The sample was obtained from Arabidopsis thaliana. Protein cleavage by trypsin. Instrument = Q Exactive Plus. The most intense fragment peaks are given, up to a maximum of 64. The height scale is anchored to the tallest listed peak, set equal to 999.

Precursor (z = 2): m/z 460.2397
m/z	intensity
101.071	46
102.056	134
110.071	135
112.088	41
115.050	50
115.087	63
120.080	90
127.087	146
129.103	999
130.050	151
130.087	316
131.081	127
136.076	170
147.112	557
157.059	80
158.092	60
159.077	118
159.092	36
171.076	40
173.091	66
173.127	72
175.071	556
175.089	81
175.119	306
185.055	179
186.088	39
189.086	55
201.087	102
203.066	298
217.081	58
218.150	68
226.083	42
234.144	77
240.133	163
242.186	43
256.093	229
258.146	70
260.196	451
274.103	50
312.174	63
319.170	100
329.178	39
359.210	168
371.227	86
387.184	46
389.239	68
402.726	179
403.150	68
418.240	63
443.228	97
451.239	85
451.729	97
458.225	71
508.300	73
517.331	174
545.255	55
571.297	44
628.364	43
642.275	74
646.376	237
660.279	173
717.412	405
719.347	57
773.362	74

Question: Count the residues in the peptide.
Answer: 8 amino acid residues.

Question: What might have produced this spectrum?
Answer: DSAEKELK
Estimated confidence: confident

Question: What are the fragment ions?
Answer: 102.056 [E immonium], 129.103 [y_1-H2O], 130.087 [y_1-NH3], 131.081 [int SA-CO], 147.112 [y_1], 159.077 [int SA], 173.091 [int AE-CO], 175.071 [a_2], 185.055 [b_2-H2O], 201.087 [int AE], 203.066 [b_2], 240.133 [int EK-H2O], 242.186 [y_2-H2O], 256.093 [b_3-H2O], 258.146 [int EK], 260.196 [y_2], 274.103 [b_3], 329.178 [int AEK], 359.210 [y_6++], 371.227 [y_3-H2O], 387.184 [b_7++], 389.239 [y_3], 402.726 [y_7++], 403.150 [b_4], 451.239 [p-H2O++], 451.729 [p-NH3++], 458.225 [int AEKE], 517.331 [y_4], 628.364 [y_5-H2O], 642.275 [b_6-H2O], 646.376 [y_5], 660.279 [b_6], 717.412 [y_6], 773.362 [b_7]

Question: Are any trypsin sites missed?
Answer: Cleavage did not occur after K5; the total is 1.

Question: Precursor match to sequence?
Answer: The theoretical value, m/z 460.2402, yields a relative error of -1.1 ppm.

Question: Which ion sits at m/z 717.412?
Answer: m/z 717.412 is y_6: the last 6 residues (AEKELK), charge 1+.

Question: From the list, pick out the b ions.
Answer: b2, b3, b4, b6 and b7.